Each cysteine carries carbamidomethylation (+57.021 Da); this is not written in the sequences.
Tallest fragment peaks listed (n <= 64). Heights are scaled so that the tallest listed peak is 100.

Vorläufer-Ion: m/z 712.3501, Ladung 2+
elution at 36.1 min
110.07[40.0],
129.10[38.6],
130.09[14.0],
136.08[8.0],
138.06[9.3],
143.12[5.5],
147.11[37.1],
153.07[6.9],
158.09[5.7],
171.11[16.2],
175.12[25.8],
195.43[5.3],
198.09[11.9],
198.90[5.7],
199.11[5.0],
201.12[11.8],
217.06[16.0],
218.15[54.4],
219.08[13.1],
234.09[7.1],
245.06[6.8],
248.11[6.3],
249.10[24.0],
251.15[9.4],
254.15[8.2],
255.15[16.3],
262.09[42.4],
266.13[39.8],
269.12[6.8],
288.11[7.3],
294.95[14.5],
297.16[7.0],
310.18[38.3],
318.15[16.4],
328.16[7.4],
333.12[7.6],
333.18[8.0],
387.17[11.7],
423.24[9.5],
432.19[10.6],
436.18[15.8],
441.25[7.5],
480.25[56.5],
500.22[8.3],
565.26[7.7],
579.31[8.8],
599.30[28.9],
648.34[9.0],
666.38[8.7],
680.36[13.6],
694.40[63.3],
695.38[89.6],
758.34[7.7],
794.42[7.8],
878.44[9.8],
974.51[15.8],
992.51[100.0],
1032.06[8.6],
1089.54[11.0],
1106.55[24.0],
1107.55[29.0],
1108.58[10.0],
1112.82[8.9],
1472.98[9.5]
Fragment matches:
| m/z | ion |
|---|---|
| 129.10 | y1-H2O |
| 130.09 | y1-NH3 |
| 143.12 | a2 |
| 147.11 | y1 |
| 171.11 | b2 |
| 201.12 | y2-NH3 |
| 218.15 | y2 |
| 254.15 | b3-CH4SO |
| 318.15 | b3 |
| 333.12 | internal AM(ox)N |
| 333.18 | y3 |
| 432.19 | b4 |
| 480.25 | y4 |
| 579.31 | y5 |
| 680.36 | y6 |
| 992.51 | y9 |
| 1106.55 | y10 |
| 1107.55 | y10 isotope |
Call: VAM(ox)NPTNTVFDAK
How sure: near certain, 99%
Other possibilities: none found
PTMs: oxidation on M3
Calculated monoisotopic mass: 1422.6813 Da
Mass error: +3.0 ppm
Explained intensity: 39%
Bond coverage: 9 of 12

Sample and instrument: The sample is from Homo sapiens. The spectra were recorded with HCD fragmentation.